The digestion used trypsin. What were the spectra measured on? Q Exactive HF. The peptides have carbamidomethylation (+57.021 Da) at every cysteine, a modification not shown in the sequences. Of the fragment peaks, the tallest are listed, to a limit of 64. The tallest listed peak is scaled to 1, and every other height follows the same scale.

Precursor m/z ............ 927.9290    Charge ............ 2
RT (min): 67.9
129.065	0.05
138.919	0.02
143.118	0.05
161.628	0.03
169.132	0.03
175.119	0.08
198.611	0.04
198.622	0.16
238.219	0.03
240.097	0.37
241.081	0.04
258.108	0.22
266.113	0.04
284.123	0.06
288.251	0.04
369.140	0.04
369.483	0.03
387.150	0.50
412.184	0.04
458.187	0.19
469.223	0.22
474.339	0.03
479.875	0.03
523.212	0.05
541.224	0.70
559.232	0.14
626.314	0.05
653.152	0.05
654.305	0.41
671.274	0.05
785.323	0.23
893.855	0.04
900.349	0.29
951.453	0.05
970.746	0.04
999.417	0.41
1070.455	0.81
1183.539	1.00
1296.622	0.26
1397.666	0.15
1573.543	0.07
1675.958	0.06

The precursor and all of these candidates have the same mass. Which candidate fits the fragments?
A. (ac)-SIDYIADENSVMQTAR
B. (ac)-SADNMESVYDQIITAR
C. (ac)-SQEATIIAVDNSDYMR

C ((ac)-SQEATIIAVDNSDYMR). Series b and y, matched ions: 1 for A, 1 for B and 14 for C.

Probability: 99%
Identified fragments:
- y1, 175.119
- b2-H2O, 240.097
- b2-NH3, 241.081
- b2, 258.108
- b3-H2O, 369.140
- b3, 387.150
- b4, 458.187
- y3, 469.223
- b5-H2O, 541.224
- b5, 559.232
- b6-H2O, 654.305
- y5, 671.274
- y6, 785.323
- y7, 900.349
- y8, 999.417
- y9, 1070.455
- y10, 1183.539
- y11, 1296.622
- y12, 1397.666